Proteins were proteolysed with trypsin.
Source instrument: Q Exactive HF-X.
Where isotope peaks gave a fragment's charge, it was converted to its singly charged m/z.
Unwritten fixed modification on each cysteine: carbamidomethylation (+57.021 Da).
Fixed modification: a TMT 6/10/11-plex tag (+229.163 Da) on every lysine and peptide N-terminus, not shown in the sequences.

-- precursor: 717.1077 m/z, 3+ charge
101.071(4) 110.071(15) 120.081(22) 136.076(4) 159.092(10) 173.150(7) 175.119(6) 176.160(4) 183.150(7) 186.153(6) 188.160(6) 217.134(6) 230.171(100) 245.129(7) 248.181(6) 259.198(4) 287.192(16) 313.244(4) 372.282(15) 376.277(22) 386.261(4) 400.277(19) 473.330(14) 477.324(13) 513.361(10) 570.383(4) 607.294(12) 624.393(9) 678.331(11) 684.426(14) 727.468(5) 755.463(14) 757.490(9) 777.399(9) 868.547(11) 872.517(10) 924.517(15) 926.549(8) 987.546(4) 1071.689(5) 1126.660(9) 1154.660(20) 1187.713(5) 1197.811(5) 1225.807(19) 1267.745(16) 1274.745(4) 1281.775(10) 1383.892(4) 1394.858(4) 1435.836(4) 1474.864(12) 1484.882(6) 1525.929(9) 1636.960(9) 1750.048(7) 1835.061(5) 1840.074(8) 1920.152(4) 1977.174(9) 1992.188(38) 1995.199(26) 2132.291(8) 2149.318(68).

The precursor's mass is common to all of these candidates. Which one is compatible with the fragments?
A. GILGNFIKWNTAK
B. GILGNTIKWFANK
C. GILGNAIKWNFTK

The answer is GILGNAIKWNFTK, option C.

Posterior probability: 99%
Fragment annotation: 120.081 [immonium F], 159.092 [immonium W], 230.171 [intact tag], 259.198 [a1], 287.192 [b1], 372.282 [a2], 376.277 [y1], 400.277 [b2], 477.324 [y2], 513.361 [b3], 570.383 [b4], 624.393 [y3], 684.426 [b5], 727.468 [a6], 755.463 [b6], 868.547 [b7], 924.517 [y5], 1197.811 [a8], 1225.807 [b8], 1281.775 [y6], 1394.858 [y7], 1525.929 [b10], 1636.960 [y10], 1750.048 [y11], 2149.318 [parent]